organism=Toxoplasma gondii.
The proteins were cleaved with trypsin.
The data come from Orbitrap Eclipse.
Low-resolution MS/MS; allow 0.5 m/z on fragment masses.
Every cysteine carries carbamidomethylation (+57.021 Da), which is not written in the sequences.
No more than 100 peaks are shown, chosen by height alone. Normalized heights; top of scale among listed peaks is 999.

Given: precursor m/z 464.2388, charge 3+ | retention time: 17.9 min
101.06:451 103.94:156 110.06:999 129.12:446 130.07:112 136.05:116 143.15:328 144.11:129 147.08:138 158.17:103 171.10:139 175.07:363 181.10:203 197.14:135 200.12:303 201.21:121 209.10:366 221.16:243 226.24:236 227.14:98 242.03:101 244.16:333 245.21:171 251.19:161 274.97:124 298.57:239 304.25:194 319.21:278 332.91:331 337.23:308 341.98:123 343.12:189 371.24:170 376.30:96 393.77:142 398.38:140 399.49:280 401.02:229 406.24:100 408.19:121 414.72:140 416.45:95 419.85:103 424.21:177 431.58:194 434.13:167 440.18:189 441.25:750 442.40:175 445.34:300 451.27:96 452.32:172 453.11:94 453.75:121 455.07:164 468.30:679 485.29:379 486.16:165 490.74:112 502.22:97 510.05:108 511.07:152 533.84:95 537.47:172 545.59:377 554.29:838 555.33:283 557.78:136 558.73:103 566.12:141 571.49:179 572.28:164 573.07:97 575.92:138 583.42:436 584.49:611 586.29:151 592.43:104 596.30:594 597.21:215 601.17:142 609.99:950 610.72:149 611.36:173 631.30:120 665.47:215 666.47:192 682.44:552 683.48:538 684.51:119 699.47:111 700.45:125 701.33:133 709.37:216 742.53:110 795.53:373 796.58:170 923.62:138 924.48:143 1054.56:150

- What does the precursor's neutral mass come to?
  The m/z less the proton mass (1.00728), all multiplied by 3, is 1389.695 Da.

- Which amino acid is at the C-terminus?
  Arginine (R).

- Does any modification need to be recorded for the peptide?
  No, nothing to report.

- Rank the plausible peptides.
  HAQMQLQLHER (confidence 0.99)

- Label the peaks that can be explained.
  - 110.06: imm H
- 158.17: y1-NH3
- 175.07: y1
- 181.10: a2
- 209.10: b2
- 304.25: y2
- 319.21: b3-H2O
- 337.23: b3
- 341.98: y5++
- 398.38: y6++
- 424.21: y3-NH3
- 441.25: y3
- 442.40: y3 iso1
- 468.30: b4
- 554.29: y4
- 555.33: y4 iso1
- 596.30: b5
- 597.21: b5 iso1
- 682.44: y5
- 709.37: b6
- 795.53: y6
- 796.58: y6 iso1
- 923.62: y7
- 1054.56: y8

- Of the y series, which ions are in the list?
  y1, y2, y3, y4, y5, y6, y7 and y8.